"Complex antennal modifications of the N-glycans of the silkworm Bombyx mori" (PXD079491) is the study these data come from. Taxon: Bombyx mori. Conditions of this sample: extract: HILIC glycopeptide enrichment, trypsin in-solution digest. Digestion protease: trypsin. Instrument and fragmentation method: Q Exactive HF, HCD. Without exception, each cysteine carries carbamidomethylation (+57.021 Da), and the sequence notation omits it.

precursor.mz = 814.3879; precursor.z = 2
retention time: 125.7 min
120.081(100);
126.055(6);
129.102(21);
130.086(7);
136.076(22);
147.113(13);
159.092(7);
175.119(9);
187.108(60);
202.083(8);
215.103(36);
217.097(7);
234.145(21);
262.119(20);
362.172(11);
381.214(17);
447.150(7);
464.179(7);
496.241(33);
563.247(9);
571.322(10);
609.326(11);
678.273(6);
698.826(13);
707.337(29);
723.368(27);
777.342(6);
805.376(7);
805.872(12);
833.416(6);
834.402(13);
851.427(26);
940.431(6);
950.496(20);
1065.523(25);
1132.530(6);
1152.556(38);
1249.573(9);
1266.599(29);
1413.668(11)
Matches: {"DVFNSDVQNIDFSK": "secure, 99%"}
Mods: none
Theoretical neutral mass: 1626.7526 Da
Error: +5.3 ppm
Matched intensity: 90%
Backbone bonds with an ion: 12 of 13
Residues whose order the peaks leave open: D1-V2
Labelled peaks: immonium F at 120.081, y1-H2O at 129.102, y1-NH3 at 130.086, y1 at 147.113, a2 at 187.108, internal NS at 202.083, b2 at 215.103, y2 at 234.145, internal FN at 262.119, b3 at 362.172, y3 at 381.214, internal FNSD at 464.179, y4 at 496.241, b5 at 563.247, y5 at 609.326, b6 at 678.273, y12-NH3++ at 698.826, y12++ at 707.337, y6 at 723.368, b7 at 777.342, p-H2O++ at 805.376, p-NH3++ at 805.872, y7-H2O at 833.416, y7-NH3 at 834.402, y7 at 851.427, y8 at 950.496, y9 at 1065.523, b10 at 1132.530, y10 at 1152.556, y11-NH3 at 1249.573, y11 at 1266.599, y12 at 1413.668